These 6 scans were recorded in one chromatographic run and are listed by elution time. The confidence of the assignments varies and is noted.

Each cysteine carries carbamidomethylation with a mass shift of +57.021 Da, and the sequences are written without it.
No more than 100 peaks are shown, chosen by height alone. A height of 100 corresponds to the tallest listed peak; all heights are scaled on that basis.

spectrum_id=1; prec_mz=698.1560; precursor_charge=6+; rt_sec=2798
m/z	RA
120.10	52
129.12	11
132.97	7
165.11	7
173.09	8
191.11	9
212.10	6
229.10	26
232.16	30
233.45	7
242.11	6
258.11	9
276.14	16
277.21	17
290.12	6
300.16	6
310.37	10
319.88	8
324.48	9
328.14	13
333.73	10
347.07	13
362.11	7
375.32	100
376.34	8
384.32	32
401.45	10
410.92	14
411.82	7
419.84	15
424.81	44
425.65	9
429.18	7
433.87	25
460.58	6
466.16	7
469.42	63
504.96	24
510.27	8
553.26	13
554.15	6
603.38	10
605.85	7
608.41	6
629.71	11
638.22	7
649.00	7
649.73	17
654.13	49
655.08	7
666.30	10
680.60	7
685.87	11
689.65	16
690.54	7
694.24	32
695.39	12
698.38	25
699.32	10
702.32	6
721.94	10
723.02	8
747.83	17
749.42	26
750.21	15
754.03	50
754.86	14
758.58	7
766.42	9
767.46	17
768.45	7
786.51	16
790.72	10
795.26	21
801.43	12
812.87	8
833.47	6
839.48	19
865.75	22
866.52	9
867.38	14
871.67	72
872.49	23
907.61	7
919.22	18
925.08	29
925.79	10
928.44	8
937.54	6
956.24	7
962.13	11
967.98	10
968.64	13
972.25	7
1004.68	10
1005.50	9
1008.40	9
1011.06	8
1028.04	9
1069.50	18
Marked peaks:
232.16	y2 +GR
347.07	y3 +N[Deamidated]
510.27	y4 +Y
907.61	y15(2+)
871.67	y22(3+)
967.98	y24(3+) +EC
466.16	b4
553.26	b5 +S
277.21	b5(2+)
666.30	b6 +L
333.73	b6(2+)
767.46	b7 +T
384.32	b7(2+)
433.87	b8(2+) +V
937.54	b9 +A
469.42	b9(2+)
1008.40	b10 +A
504.96	b10(2+)
749.42	b7-18
129.12	a1
120.10	F immonium
554.15	b5 isotope
768.45	b7 isotope
Rank 1: RGHDSLTVAAFQECPNCGELKRPHNLCTACGHYN[Deamidated]GR (prob. 0.95)
Modified residues: deamidation on N34
Bonds covered: 13 of 35
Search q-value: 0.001
From protein: Large ribosomal subunit protein bL32 (rpmF, A0A147J1U7)
Measured neutral mass: 4182.892 Da
Stretches of unproven order: R1-D4, F11-Q12, E13-C14, P15-K21, R22-H32, G35-R36

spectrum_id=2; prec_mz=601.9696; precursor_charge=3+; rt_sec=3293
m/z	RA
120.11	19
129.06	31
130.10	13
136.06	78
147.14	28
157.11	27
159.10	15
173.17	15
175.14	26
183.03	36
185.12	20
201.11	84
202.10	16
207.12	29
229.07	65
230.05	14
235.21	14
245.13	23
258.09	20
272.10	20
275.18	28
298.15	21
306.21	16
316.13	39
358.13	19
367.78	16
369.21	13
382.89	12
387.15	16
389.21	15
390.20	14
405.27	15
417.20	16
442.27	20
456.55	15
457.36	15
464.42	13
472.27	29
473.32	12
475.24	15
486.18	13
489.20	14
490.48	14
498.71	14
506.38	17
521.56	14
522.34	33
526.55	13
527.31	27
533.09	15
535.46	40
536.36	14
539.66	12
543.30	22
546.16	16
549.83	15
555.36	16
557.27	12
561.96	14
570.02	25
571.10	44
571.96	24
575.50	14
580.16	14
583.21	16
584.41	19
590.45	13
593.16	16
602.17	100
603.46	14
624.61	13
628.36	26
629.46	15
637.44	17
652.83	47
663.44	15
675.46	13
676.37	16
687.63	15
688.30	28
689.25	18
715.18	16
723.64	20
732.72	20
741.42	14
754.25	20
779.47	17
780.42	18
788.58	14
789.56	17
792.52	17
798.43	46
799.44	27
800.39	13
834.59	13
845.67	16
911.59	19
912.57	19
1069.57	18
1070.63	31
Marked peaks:
147.14	y1 +K
275.18	y2 +Q
390.20	y3 +D
527.31	y4 +H
628.36	y5 +T
741.42	y6 +L
798.43	y7 +G
911.59	y8 +L
456.55	y8(2+)
1069.57	y10 +GT
535.46	y10(2+)
571.10	y11(2+) +A
652.83	y12(2+) +Y
688.30	y13(2+) +A
723.64	y14(2+) +A
845.67	y16(2+) +DE
229.07	b2 +LD
358.13	b3 +E
780.42	y7-18
201.11	a2
136.06	Y immonium
799.44	y7 isotope
Rank 1: LDEAAYAGTLGLTHDQK via the M+1 peak (prob. 0.99)
Modified residues: none
Bonds covered: 15 of 16
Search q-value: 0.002
Measured neutral mass: 1802.887 Da (M+1 peak)
Stretches of unproven order: G8-T9

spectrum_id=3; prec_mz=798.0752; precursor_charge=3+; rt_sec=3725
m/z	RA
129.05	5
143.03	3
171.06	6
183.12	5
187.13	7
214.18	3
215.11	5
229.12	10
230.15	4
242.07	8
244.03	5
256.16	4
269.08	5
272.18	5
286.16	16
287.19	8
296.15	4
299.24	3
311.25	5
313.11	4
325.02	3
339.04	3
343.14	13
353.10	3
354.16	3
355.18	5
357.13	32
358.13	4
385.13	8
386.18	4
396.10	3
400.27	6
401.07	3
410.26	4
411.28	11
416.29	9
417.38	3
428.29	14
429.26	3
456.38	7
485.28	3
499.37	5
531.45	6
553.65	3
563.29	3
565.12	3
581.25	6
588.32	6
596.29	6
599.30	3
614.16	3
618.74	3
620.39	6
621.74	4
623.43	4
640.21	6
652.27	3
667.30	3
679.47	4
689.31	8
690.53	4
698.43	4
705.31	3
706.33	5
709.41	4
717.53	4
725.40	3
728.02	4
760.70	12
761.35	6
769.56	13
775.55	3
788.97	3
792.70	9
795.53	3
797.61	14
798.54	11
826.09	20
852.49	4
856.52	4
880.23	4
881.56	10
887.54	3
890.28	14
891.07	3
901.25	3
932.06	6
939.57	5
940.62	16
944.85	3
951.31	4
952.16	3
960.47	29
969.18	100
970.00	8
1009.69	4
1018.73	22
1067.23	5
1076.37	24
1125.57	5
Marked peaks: nothing assigned
Rank 1: unknown
Measured neutral mass: 2391.204 Da

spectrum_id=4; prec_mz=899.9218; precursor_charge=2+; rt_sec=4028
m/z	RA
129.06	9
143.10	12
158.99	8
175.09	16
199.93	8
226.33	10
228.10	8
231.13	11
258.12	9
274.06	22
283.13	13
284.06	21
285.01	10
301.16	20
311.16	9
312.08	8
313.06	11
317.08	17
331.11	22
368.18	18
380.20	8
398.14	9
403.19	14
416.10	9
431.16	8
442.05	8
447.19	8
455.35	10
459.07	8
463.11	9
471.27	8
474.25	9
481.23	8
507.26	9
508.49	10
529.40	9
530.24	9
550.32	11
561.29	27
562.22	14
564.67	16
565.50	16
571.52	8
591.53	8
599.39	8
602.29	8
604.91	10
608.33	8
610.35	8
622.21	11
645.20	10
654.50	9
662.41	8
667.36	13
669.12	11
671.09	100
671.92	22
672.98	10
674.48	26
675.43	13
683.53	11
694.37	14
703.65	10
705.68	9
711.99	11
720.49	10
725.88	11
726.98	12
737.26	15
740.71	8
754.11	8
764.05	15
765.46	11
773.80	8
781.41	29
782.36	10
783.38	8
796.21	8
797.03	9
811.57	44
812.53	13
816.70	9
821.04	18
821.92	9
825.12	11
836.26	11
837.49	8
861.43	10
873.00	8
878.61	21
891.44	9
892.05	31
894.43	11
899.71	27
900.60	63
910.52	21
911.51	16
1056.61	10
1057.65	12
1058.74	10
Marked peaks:
175.09	y1 +R
403.19	y3 +VE
474.25	y4 +A
561.29	y5 +S
674.48	y6 +I
811.57	y7 +H
910.52	y8 +V
1057.65	y9 +F
529.40	y9(2+)
821.04	y15(2+)
158.99	b1 +[Carbamyl]-D
274.06	b2 +D
331.11	b3 +G
459.07	b4 +Q
313.06	b3-18
442.05	b4-17
431.16	a4
671.09	y12(2+) or b6
675.43	y6 isotope
812.53	y7 isotope
1058.74	y9 isotope
Rank 1: [Carbamyl]-DDGQPDAFVHISAVER (prob. 0.90)
Modified residues: carbamylation on the N-terminus
Bonds covered: 12 of 15
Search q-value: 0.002
Measured neutral mass: 1797.829 Da
Stretches of unproven order: P5-A7, V14-E15

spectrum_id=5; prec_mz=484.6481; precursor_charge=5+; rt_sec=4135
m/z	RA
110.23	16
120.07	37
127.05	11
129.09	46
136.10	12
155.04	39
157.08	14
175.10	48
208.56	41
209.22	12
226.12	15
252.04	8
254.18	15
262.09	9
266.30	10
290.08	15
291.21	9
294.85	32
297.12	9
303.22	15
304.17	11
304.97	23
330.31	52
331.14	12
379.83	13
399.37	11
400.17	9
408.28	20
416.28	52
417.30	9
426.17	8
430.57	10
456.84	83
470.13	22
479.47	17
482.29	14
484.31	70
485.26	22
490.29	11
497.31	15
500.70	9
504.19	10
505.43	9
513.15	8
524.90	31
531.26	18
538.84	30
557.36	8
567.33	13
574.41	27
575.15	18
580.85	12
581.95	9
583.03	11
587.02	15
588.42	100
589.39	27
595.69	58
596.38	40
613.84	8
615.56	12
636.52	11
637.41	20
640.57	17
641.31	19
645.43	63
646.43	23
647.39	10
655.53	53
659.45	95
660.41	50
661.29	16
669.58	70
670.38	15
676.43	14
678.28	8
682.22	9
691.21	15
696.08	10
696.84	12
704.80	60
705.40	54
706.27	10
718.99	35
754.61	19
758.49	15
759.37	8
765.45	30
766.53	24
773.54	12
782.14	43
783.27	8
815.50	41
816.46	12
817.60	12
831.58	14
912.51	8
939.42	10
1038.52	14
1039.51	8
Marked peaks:
175.10	y1 +R
303.22	y2 +K
416.28	y3 +L
531.26	y4 +D
266.30	y4(2+)
588.42	y5 +G
294.85	y5(2+)
659.45	y6 +A
330.31	y6(2+)
758.49	y7 +V
815.50	y8 +G
912.51	y9 +P
456.84	y9(2+)
157.08	b2 +VG
1038.52	b8
645.43	b10(2+) +HN
718.99	b11(2+) +F
754.61	b12(2+) +A
831.58	b14(2+) +PG
613.84	y12-18(2+)
129.09	a2
110.23	H immonium
120.07	F immonium
136.10	Y immonium
417.30	y3 isotope
589.39	y5 isotope
660.41	y6 isotope
816.46	y8 isotope
1039.51	b8 isotope
Rank 1: VGYRWNN[Deamidated]FHNFAPGVAGDLKR (prob. 0.50) or VGYRWN[Deamidated]NFHNFAPGVAGDLKR (prob. 0.30) or VGYRWNNFHN[Deamidated]FAPGVAGDLKR (prob. 0.10)
Measured neutral mass: 2418.204 Da

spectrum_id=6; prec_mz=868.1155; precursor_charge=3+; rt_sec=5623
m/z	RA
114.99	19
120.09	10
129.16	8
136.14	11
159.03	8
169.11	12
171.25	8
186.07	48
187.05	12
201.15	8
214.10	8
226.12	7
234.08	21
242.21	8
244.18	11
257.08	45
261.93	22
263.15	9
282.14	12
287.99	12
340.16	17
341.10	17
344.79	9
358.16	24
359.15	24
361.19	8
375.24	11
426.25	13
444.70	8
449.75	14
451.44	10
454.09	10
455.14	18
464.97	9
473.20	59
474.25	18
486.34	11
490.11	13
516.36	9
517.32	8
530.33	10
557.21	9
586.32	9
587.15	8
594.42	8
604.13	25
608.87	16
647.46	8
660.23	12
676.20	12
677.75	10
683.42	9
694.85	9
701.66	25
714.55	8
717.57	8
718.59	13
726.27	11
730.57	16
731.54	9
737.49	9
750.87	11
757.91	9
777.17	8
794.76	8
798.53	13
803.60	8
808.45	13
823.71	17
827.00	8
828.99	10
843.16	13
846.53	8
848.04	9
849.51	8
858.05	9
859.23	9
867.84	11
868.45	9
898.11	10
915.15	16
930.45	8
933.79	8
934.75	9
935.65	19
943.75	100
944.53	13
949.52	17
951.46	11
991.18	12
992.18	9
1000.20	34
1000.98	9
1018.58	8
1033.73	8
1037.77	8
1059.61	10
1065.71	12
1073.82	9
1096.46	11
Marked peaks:
516.36	y4
1059.61	y10
594.42	y11(2+) +Q
701.66	y13(2+) +TI
750.87	y14(2+) +V
858.05	y16(2+) +TL
915.15	y17(2+) +N
943.75	y18(2+) +G
1000.20	y19(2+) +L
1065.71	y20(2+) +M
114.99	b1 +[Carbamyl]-A
186.07	b2 +A
257.08	b3 +A
129.16	b3(2+)
358.16	b4 +T
473.20	b5 +D
604.13	b6 +M
444.70	b9(2+) +LGN
951.46	b19(2+)
683.42	y6-18
340.16	b4-18
455.14	b5-18
474.25	b5 isotope
Rank 1: [Carbamyl]-AAATDMLGNTLVTIQTGEAGKQVNR (prob. 0.90)
Modified residues: carbamylation on the N-terminus
Bonds covered: 15 of 24
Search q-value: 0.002
From protein: Succinate--CoA ligase [ADP-forming] subunit beta (sucC, A0A7Y7URV4)
Measured neutral mass: 2601.325 Da
Stretches of unproven order: T10-L11, T13-I14, T16-A19, G20-K21, Q22-R25

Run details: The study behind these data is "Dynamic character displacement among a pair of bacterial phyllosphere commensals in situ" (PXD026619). Organisms in this study: Rhizobium sp. Leaf68 and Sphingomonas sp. Leaf257. Proteolysis: trypsin. The instrument in this experiment was Orbitrap Fusion; ions were fragmented by HCD. Expect fragment mass errors of up to 0.5 m/z.